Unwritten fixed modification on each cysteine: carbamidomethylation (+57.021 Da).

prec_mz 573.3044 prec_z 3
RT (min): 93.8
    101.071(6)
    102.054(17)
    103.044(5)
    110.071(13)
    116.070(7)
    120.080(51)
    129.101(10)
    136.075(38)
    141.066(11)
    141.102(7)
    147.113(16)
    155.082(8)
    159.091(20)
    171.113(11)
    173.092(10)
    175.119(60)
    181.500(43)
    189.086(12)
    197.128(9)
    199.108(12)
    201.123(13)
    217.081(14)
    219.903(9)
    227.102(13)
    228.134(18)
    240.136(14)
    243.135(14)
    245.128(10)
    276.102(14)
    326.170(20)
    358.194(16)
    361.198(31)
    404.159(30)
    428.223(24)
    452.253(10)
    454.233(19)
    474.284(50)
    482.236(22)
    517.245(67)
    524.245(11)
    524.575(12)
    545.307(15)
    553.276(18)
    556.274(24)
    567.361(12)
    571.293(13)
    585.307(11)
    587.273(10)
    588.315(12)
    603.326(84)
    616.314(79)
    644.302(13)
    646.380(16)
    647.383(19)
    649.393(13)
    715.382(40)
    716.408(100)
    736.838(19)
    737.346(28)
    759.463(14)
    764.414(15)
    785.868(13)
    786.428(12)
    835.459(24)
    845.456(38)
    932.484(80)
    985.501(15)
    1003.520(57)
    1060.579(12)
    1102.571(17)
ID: M(ox)QQLVVASELELWR (prob. 0.99)
PTMs: oxidation on M1 | Calculated monoisotopic mass: 1716.8869 Da | Share of listed intensity explained: 54% | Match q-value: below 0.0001 | Protein match: Eukaryotic initiation factor-3 subunit 10, putative (TGME49_201680, S8GP08) | Residues: 244-257
Peak labels:
- immonium Q, 101.071
- immonium E, 102.054
- immonium W, 159.091
- internal VA, 171.113
- y1, 175.119
- internal SE-CO, 189.086
- internal SE, 217.081
- internal EL, 243.135
- b2, 276.102
- y2, 361.198
- b3, 404.159
- y3, 474.284
- b4, 517.245
- y4-H2O, 585.307
- a5, 588.315
- y4, 603.326
- b5, 616.314
- b6, 715.382
- y5, 716.408
- b7, 786.428
- y6, 845.456
- y7, 932.484
- y8-H2O, 985.501
- y8, 1003.520

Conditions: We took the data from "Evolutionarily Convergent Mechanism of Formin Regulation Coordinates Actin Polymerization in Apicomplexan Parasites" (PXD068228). Material from Toxoplasma gondii ME49 was analysed. Digestion protease: trypsin. Data were collected on Orbitrap Eclipse.